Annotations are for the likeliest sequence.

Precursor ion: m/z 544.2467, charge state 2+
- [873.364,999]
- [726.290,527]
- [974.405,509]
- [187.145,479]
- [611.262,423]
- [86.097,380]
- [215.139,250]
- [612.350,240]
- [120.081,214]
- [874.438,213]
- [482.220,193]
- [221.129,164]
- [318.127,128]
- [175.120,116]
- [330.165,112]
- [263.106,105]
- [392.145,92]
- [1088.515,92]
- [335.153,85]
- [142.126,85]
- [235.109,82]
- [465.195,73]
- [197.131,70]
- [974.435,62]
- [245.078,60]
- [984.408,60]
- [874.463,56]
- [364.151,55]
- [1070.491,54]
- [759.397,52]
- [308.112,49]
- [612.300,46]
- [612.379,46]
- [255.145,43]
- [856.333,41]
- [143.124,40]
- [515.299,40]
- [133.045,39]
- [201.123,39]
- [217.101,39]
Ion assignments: 175.120 y1+ | 335.153 y2+ | 482.220 y3+ | 611.262 y4+ | 726.290 y5+ | 873.364 y6+ | 974.405 y7+ | 215.139 b2+ | 318.127 y2-NH3+ | 465.195 y3-NH3+ | 856.333 y6-NH3+ | 197.131 b2-H2O+ | 187.145 a2+ | 235.109 FD-CO internal | 245.078 DE internal | 263.106 FD internal | 308.112 FC(cam) internal | 364.151 TFD internal | 392.145 FDE internal | 86.097 immonium L/I | 120.081 immonium F | 133.045 immonium C(cam)
Interpretation: ITFDEFC(cam)R
Probability correct: 99%
Modified residues: carbamidomethylation on C7
Precursor mass error: -1.5 ppm
Matched intensity: 77%
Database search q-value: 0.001
Source protein: Tegument antigen (A12_2, A0A094ZYE9)
Position in protein: 53-60
Taxon: Schistosoma haematobium
Neutral mass: 1086.479 Da

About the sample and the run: Origin (species): Schistosoma haematobium. Digest: trypsin. What were the spectra measured on? TripleTOF 5600.